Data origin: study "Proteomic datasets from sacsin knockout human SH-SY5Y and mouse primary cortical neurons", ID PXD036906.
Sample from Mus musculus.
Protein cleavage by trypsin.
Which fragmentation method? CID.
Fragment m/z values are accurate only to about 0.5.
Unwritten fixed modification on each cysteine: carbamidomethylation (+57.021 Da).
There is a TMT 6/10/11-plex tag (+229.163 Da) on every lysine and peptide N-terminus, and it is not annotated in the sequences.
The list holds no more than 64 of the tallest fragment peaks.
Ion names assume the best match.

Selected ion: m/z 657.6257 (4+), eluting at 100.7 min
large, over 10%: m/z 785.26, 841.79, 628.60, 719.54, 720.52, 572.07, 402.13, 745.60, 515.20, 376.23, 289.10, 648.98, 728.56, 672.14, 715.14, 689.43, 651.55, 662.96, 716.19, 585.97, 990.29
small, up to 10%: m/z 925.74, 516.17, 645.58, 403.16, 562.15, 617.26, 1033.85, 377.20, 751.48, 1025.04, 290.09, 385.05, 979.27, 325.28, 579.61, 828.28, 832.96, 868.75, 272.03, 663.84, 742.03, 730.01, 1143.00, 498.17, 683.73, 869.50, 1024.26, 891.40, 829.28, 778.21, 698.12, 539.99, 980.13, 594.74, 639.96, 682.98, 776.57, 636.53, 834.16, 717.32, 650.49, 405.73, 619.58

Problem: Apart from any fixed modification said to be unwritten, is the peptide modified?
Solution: No modification to report.

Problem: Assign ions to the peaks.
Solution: b4 628.60 | y1 376.23 | b9^2+ 585.97 | b16^2+ 990.29 | b15^2+ 925.74 | y1 M+1 377.20

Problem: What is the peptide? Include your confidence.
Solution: AVVETVDNLLRPEALESWK
Estimated confidence: firm, 99%

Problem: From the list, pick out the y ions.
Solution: y1.

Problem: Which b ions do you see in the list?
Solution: b4, b9, b15 and b16.

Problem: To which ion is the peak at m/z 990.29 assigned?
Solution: The peak at m/z 990.29 is b16^2+: the first 16 residues (AVVETVDNLLRPEALE), charge 2+.

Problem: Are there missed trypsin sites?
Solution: None present.